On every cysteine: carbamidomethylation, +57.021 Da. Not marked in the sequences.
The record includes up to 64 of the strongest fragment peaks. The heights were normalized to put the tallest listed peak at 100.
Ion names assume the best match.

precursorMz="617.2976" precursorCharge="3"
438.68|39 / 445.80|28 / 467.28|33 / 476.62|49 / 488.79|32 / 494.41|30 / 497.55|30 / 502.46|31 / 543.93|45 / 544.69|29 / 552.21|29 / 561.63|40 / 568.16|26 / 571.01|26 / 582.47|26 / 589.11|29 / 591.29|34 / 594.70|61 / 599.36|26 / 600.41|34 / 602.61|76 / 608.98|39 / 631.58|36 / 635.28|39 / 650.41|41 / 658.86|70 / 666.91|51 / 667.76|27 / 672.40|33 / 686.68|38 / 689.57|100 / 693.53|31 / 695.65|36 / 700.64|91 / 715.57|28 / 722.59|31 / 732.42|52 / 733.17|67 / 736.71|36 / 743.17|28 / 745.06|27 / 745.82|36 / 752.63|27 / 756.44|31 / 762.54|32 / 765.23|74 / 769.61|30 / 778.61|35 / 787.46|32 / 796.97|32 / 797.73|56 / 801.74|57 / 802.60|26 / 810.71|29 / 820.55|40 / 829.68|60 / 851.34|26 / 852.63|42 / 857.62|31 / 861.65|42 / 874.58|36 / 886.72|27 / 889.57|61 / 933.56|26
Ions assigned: {"488.79": "b9^2 or y12^3", "494.41": "y8^2", "543.93": "y9^2", "658.86": "y11^2", "732.42": "y12^2", "796.97": "y13^2", "861.65": "y14^2", "874.58": "y7"}
Best match: GAEEM[Oxidation]ETVIPTDVMRR
Match confidence: 0.75
Other candidates: GAEEMETVIPTDVM[Oxidation]RR (prob. 0.20)
These differ only in where the modification sits.
Protein match: protein deglycase (PARK7, A0A6J0U6X8)
Location: 13-28
Protein's organism: Pogona vitticeps

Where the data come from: The sample was obtained from Pogona vitticeps. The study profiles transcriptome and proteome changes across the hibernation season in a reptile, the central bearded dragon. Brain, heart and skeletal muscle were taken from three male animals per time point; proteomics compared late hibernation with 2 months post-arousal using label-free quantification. Enzyme: trypsin. Instrument of acquisition: Orbitrap Fusion Lumos. Low-resolution MS/MS; allow 0.5 m/z on fragment masses.